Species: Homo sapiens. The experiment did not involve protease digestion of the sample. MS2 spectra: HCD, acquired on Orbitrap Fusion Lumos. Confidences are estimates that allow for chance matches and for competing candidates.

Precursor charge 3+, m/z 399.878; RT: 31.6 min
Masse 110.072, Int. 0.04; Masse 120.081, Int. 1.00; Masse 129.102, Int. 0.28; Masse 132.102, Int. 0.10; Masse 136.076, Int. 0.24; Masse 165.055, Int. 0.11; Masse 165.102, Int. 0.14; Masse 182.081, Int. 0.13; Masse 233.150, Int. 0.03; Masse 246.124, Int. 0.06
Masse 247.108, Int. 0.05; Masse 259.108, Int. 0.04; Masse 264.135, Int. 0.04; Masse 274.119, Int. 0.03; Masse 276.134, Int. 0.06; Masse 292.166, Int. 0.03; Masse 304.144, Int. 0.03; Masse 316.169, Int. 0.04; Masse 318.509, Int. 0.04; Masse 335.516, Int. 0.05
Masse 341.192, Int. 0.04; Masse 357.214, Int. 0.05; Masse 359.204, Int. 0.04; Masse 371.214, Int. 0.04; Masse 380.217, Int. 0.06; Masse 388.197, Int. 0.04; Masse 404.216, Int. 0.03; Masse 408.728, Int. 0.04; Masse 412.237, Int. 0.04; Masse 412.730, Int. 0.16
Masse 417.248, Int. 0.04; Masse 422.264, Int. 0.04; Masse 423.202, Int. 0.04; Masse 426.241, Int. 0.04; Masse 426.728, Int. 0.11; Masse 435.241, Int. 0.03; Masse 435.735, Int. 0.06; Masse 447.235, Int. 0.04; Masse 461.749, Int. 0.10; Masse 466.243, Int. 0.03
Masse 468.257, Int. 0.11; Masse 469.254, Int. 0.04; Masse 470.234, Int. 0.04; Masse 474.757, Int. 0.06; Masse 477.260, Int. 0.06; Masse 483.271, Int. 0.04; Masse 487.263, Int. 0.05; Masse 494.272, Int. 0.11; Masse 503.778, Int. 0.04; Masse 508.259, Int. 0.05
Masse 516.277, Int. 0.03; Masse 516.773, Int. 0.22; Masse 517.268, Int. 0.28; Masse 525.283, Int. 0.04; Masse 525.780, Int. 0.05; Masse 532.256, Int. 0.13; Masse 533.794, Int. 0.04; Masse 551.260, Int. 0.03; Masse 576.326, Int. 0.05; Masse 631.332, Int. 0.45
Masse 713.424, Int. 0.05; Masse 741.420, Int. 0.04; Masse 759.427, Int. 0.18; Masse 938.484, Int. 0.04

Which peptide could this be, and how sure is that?
FQYKHRGVY
Probability: 99%

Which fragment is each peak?
y1 = 182.081, y4 = 494.272, y5 = 631.332, y5^2 = 316.169, y6 = 759.427, y6^2 = 380.217, y7^2 = 461.749, y8^2 = 525.780, b2 = 276.134, y8-17^2 = 517.268, b2-17 = 259.108, internal-YK = 292.166, internal-KHR = 422.264, immonium H = 110.072, immonium F = 120.081, immonium Y = 136.076

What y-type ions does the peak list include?
y1, y4, y5, y6, y7 and y8.

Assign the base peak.
The signal at m/z 120.081 is annotated immonium F: the immonium ion of phenylalanine.